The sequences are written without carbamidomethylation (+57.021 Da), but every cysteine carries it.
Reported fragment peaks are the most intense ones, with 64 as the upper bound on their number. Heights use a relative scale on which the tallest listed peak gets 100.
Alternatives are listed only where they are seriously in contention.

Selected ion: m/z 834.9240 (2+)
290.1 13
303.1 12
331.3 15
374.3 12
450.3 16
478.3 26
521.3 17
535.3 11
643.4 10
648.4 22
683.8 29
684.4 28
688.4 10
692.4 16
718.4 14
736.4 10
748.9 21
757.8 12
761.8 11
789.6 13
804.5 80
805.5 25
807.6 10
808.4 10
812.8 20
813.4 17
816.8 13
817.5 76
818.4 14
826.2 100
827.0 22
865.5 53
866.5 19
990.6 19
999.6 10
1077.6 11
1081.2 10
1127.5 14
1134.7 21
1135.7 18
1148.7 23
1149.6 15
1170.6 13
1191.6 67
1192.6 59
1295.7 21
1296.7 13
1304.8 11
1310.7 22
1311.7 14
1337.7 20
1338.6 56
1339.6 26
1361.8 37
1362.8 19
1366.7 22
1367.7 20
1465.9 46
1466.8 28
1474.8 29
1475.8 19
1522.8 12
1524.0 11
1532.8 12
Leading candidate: HGLGIGGSGEPWFAVGK (good)
Modifications: none | Measured neutral mass: 1667.833 Da | Residues the ladder does not order: H1-G2, P11-W12
Labelled peaks:
290.1 13 unknown
303.1 12 y_3
331.3 15 unknown
374.3 12 y_4
450.3 16 a_5
478.3 26 b_5
521.3 17 y_5
535.3 11 b_6
643.4 10 unknown
648.4 22 b_13(2+)
683.8 29 unknown
684.4 28 unknown
688.4 10 unknown
692.4 16 unknown
718.4 14 b_9-18
736.4 10 b_9
748.9 21 unknown
757.8 12 unknown
761.8 11 unknown
789.6 13 unknown
804.5 80 y_7
805.5 25 y_7 iso1
807.6 10 unknown
808.4 10 unknown
812.8 20 unknown
813.4 17 unknown
816.8 13 unknown
817.5 76 unknown
818.4 14 unknown
826.2 100 p-18(2+)
827.0 22 unknown
865.5 53 b_10
866.5 19 b_10 iso1
990.6 19 y_9
999.6 10 unknown
1077.6 11 y_10
1081.2 10 unknown
1127.5 14 unknown
1134.7 21 y_11
1135.7 18 y_11 iso1
1148.7 23 b_12
1149.6 15 b_12 iso1
1170.6 13 unknown
1191.6 67 y_12
1192.6 59 y_12 iso1
1295.7 21 b_13
1296.7 13 b_13 iso1
1304.8 11 y_13
1310.7 22 unknown
1311.7 14 unknown
1337.7 20 unknown
1338.6 56 unknown
1339.6 26 unknown
1361.8 37 y_14
1362.8 19 y_14 iso1
1366.7 22 b_14
1367.7 20 b_14 iso1
1465.9 46 b_15
1466.8 28 b_15 iso1
1474.8 29 y_15
1475.8 19 y_15 iso1
1522.8 12 b_16
1524.0 11 b_16 iso1
1532.8 12 unknown

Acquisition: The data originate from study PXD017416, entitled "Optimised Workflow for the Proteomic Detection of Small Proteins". Origin (species): Bacillus subtilis subsp. subtilis str. 168. Sample conditions: strain: 168 trp+; material: cells; extract: trypsin digest; method: LTQ Orbitrap Elite, CID. The enzyme used for digestion was trypsin. Ion dissociation was performed by CID. The fragment scans are low resolution (about ±0.5 m/z).